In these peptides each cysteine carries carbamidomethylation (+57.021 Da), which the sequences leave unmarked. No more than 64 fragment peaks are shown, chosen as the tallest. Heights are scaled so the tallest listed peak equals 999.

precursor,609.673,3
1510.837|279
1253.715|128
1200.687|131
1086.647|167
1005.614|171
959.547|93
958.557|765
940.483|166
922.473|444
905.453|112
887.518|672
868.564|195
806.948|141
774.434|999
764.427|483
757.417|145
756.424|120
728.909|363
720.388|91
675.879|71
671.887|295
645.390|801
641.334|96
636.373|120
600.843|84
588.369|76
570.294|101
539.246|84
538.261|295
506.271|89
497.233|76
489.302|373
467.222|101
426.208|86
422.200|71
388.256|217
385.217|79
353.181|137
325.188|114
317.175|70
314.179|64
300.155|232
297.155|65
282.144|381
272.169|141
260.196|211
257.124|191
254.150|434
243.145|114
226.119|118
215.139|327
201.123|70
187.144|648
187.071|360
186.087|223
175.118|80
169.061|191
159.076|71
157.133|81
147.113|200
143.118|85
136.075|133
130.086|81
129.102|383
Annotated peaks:
y1+: 147.11
y2+: 260.20
y4+: 388.26
y5+: 489.30
y6+: 588.37
y7+: 645.39
y8+: 774.43
y9+: 887.52
y10+: 958.56
y11+: 1086.65
y12+: 1200.69
y13++: 636.37
y14++: 671.89
y15++: 728.91
y16++: 764.43
b2+: 187.07
b3+: 300.16
b10+: 940.48
y1-H2O+: 129.10
y1-NH3+: 130.09
y8-H2O+: 756.42
y13-H2O+: 1253.72
b2-H2O+: 169.06
b3-H2O+: 282.14
b4-H2O+: 353.18
b5-H2O+: 467.22
b6-H2O+: 538.26
b6-NH3+: 539.25
b10-H2O+: 922.47
a2+: 159.08
int(AN): 186.09
int(VT): 201.12
int(NK): 243.15
int(ANA): 257.12
int(ANK): 314.18
int(AANK): 385.22
Assignment: EGIANAANKAIEGVTGALK
Confidence: secure, 99%
PTMs: none | Molecular formula: C78H135N23O27 | Theoretical neutral mass: 1825.9898 Da | Bonds covered: 16 of 18 | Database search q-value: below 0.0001 | From protein: Trehalose-6-phosphate synthase (SMACR_06043, A0A8S8ZHB7) | Species: Sordaria macrospora

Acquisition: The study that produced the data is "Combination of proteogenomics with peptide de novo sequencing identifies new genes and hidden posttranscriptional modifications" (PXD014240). The sample was prepared from Sordaria macrospora. The protease used was trypsin.